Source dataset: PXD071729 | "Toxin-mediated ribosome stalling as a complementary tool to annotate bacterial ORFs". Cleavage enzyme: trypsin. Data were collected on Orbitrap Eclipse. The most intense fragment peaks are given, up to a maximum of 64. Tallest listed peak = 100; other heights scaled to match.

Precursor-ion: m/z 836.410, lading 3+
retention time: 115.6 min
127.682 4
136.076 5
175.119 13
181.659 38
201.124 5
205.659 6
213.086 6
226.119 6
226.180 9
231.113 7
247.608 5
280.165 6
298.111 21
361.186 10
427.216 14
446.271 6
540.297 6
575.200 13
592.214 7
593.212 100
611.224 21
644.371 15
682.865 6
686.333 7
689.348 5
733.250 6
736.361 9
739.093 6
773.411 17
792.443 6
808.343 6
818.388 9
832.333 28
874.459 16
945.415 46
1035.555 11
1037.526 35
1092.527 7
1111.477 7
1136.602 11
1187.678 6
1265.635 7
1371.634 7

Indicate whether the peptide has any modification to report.
None to report.

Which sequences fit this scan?
DYAHDMVLPSLEVYTEGLLADR [near certain, 99%]

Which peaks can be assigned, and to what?
y(1) +R (175.12); y(3) +AD (361.19); y(6) +GLL (644.37); y(7) +E (773.41); y(8) +T (874.46); y(9) +Y (1037.53); y(10) +V (1136.60); y(11) +E (1265.64); b(6) (733.25); b(7) +V (832.33); b(8) +L (945.42); b(12) (1371.63); b(10)-H2O (1111.48); int(PSLE) (427.22); int(PSLEVY) (689.35); immonium Y (136.08)

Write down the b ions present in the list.
b6, b7, b8 and b12.